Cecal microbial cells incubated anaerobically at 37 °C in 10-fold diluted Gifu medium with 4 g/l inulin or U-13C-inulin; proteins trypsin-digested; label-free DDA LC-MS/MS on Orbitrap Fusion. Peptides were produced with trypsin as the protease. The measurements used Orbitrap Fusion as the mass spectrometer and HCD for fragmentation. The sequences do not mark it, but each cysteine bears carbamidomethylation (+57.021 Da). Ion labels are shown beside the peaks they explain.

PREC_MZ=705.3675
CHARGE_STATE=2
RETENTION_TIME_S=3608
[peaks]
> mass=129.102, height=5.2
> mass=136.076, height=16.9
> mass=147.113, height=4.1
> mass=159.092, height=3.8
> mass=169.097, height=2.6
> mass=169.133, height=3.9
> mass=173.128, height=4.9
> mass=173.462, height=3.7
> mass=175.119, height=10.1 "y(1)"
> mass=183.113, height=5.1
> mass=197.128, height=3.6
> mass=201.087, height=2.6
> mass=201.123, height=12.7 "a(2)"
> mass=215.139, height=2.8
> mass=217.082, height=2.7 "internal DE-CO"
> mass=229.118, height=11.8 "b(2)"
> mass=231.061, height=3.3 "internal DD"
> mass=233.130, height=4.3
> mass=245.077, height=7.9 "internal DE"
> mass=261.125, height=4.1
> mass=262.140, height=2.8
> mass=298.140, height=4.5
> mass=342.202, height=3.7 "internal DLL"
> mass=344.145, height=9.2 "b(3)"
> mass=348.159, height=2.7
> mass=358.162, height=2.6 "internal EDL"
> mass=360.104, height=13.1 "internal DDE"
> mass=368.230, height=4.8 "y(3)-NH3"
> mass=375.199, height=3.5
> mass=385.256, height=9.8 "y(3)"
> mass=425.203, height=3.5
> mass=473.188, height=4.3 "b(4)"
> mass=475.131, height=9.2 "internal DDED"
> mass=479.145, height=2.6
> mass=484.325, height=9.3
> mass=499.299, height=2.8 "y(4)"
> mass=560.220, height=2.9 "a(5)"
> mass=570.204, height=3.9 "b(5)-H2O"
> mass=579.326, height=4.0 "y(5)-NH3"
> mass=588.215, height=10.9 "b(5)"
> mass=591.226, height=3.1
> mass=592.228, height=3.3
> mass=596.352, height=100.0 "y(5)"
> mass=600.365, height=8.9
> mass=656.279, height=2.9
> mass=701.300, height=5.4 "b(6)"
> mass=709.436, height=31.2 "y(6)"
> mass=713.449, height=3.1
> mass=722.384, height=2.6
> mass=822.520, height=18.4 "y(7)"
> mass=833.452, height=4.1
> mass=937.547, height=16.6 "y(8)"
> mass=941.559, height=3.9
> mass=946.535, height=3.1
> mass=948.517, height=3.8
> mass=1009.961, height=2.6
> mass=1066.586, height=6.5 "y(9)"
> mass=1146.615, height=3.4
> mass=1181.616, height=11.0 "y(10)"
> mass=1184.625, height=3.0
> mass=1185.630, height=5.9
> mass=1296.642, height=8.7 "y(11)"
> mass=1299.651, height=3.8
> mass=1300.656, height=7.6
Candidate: IDDEDLLPNPLR - 99%
Molecular formula: C61H100N16O22
Calculated mass: 1408.7198 Da
Precursor error: +0.5 ppm
Backbone bonds with an ion: 10 of 11
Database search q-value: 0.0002
Measured neutral mass: 1408.720 Da